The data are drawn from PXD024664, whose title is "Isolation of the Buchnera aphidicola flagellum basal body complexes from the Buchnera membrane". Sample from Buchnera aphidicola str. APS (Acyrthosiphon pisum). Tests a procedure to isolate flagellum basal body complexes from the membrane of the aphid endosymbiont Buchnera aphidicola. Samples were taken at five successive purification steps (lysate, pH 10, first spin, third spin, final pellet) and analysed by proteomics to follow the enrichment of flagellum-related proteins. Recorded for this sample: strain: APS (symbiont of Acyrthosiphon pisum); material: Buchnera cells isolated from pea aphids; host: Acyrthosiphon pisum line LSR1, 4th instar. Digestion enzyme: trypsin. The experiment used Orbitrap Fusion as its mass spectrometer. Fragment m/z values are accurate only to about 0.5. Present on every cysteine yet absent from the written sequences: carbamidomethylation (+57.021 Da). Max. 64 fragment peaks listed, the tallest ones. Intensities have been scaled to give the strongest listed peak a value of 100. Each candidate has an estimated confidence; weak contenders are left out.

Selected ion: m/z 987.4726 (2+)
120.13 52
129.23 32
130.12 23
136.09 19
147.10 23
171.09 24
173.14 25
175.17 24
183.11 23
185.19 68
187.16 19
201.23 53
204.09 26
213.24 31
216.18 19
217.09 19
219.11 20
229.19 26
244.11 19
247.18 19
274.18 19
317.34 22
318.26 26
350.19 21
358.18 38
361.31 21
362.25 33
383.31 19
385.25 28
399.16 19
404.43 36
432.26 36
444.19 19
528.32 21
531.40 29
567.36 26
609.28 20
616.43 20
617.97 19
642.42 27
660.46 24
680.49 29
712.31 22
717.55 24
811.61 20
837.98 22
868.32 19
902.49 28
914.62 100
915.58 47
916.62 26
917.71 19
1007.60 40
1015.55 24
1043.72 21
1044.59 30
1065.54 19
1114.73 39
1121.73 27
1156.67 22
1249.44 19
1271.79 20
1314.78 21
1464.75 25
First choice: EVM[Oxidation]SDFQNPVMLYSIGK
Confidence: firm
PTMs: oxidation on M3
Monoisotopic mass: 1972.9274 Da
Precursor error: +1.6 ppm
Intensity explained: 28%
Measured neutral mass: 1972.931 Da
Order taken from the database: E1-V2, M3-Q7, P9-V10
Fragment ions: {"y1 +K": 147.10, "y2 +G": 204.09, "y3 +I": 317.34, "y4 +S": 404.43, "y5 +Y": 567.36, "y6 +L": 680.49, "y7 +M": 811.61, "y9 +PV": 1007.60, "y10 +N": 1121.73, "b2 +EV": 229.19, "y1-H2O": 129.23, "y2-NH3": 187.16, "b3-H2O": 358.18, "a2": 201.23, "imm(F)": 120.13, "imm(Y)": 136.09}